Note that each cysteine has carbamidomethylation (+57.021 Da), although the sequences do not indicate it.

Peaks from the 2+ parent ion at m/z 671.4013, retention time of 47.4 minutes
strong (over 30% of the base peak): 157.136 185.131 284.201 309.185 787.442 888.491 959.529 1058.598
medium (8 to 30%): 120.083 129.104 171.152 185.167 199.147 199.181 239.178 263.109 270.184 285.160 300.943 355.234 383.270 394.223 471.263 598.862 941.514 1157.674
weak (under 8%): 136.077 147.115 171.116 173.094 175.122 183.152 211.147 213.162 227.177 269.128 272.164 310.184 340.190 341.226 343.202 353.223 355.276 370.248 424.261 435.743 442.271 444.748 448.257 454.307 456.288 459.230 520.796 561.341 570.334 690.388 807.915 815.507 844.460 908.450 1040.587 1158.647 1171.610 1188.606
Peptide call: AIVVATPEISSVR
Confidence: secure
Error: +16.1 ppm
Matched intensity: 71%
Cleavages seen: 9 of 12
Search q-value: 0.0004
Protein match: Septum site-determining protein MinD (minD, A0A1D2KDS7)
Species: Brochothrix thermosphacta
Order not shown by the fragments: A1-I2, S10-V12
Fragment assignments:
ion	m/z
y1	175.122
y4	448.257
y5	561.341
y6	690.388
y7	787.442
y7++	394.223
y8	888.491
y8++	444.748
y9	959.529
y10	1058.598
y11	1157.674
b2	185.131
b3	284.201
b4	383.270
b5	454.307
y8-H2O++	435.743
y9-H2O	941.514
y9-H2O++	471.263
y10-H2O	1040.587
y10-H2O++	520.796
y11-H2O++	570.334
a2	157.136
a4	355.276
VA internal	171.116
VV-CO internal	171.152
AT internal	173.094
IV-CO internal	185.167
VV internal	199.147
IV internal	213.162
VVA internal	270.184
VAT internal	272.164
PEI internal	340.190

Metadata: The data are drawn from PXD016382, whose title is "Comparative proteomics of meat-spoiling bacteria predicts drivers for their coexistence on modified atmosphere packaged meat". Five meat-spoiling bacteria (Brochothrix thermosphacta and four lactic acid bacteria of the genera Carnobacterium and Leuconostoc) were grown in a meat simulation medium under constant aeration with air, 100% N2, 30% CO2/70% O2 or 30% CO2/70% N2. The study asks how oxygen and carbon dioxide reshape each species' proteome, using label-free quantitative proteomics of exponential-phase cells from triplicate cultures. The sample: material: bacterial cells; medium: meat simulation medium; time: exponential growth phase. Protein cleavage by trypsin. Instrument and fragmentation method: Q Exactive HF-X, HCD.